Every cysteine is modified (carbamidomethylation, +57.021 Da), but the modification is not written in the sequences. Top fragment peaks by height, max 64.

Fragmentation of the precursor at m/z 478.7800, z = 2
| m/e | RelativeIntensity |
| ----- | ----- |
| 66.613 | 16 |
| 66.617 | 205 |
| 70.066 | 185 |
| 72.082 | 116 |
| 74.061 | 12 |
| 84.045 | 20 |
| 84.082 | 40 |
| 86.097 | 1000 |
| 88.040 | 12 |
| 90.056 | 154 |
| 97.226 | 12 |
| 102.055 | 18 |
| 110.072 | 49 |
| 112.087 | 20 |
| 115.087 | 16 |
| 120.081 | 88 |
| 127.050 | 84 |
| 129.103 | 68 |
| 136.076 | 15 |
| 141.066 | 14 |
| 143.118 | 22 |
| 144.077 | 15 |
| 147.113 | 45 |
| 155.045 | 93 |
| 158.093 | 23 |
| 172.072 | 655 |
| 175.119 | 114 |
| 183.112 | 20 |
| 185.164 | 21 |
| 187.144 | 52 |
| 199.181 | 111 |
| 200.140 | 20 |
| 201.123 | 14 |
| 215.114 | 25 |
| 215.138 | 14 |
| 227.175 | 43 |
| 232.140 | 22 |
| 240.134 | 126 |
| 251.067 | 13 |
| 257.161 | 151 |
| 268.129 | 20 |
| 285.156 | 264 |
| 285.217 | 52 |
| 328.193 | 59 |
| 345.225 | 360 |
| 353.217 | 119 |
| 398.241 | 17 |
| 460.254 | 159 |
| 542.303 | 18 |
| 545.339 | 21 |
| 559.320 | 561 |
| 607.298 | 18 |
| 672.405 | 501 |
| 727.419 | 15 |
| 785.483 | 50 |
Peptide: GNIIVDLGR
Estimated confidence: confident
Elemental formula: C41H73N13O13
Mass error: +0.4 ppm
Intensity explained: 73%
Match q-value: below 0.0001
From protein: Transcription termination/antitermination protein NusA (nusA, Q1DAM8)
Protein positions: 183-191
Taxon: Myxococcus xanthus
Observed mass: 955.545 Da
Stretches of unproven order: G1-N2
Fragment ions: 86.097 [imm. L/I]; 172.072 [b2]; 559.320 [y5]; 672.405 [y6]; 345.225 [y3]; 285.156 [b3]; 460.254 [y4]; 257.161 [a3]; 72.082 [imm. V]; 175.119 [y1]; 199.181 [internal II-28]; 155.045 [b2-17]; 785.483 [y7]; 227.175 [internal II]; 215.114 [y2-17]; 158.093 [y1-17]; 232.140 [y2]; 112.087 [imm. R-17]; 268.129 [b3-17]; 398.241 [b4]; 144.077 [a2]; 88.040 [imm. D]

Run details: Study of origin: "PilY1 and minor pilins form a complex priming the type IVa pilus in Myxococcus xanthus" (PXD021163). The sample comes from Myxococcus xanthus DK 1622. Recorded for this sample: strain: DK1622 derivative. Enzyme: trypsin. For these measurements the instrument was Q Exactive.